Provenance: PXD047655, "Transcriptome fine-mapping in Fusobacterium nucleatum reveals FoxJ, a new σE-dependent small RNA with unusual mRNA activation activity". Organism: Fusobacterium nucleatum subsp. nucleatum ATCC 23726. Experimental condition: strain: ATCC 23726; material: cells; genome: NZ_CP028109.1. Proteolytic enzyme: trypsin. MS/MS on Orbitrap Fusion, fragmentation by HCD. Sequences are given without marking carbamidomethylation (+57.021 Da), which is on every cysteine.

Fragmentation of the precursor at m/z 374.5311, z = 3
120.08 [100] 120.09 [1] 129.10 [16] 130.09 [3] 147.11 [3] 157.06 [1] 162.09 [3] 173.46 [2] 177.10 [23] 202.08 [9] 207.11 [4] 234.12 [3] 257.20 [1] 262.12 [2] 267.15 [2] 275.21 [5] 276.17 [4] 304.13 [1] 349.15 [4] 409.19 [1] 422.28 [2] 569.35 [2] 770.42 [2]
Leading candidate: GFFSNFFKK
ID confidence: 0.99
Mass error: +0.8 ppm
From protein: Cell division topological specificity factor (minE, Q8RGV0)
Precursor neutral mass: 1120.571 Da
Peaks accounted for:
m/z 120.08: imm F
m/z 177.10: a2
m/z 129.10: y1-H2O
m/z 202.08: internal-SN
m/z 275.21: y2
m/z 349.15: internal-FSN
m/z 276.17: internal-FK
m/z 147.11: y1
m/z 234.12: internal-NF-CO
m/z 130.09: y1-NH3
m/z 422.28: y3
m/z 770.42: y6
m/z 569.35: y4
m/z 262.12: internal-NF
m/z 257.20: y2-H2O
m/z 409.19: internal-NFF